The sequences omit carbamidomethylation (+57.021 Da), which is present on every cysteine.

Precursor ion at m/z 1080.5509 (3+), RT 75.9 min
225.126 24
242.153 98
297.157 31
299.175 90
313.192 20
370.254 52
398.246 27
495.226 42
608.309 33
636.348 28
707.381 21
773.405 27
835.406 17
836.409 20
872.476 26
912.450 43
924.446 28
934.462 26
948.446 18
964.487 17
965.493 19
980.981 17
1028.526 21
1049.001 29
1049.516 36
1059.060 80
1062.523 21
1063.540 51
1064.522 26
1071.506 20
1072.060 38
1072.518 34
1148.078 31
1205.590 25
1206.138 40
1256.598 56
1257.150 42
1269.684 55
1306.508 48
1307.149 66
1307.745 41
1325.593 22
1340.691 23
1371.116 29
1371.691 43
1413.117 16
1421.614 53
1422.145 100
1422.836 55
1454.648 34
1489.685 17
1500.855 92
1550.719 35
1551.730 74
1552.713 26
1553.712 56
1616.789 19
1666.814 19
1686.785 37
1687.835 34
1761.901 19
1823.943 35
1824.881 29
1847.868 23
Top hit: LQGVTETTDTSALVHWCAPNSVVHGYQIR (fairly confident, 90%)
Molecular formula: C141H219N41O45S | Theoretical neutral mass: 3238.5829 Da | Explained intensity: 23% | Bonds covered: 12 of 28 | Species: Homo sapiens
Assigned peaks:
b2 242.153
b3 299.175
y11 1269.684
y15(2+) 912.450
y14 1686.785
y20(2+) 1148.078
y5 636.348
y6 773.405
b4 398.246
y7 872.476
y21(2+) 1205.590
b2-NH3 225.126
y12 1340.691
y14-NH3(2+) 835.406

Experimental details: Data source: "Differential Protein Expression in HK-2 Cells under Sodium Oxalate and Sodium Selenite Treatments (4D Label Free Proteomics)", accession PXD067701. The specimen is from Homo sapiens. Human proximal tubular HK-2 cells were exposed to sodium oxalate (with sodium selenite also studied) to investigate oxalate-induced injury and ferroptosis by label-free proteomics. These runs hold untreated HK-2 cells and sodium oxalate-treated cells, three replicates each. The sample: strain: HK-2; material: cells. Enzymatic digestion was performed using trypsin. Instrument: Q Exactive, HCD.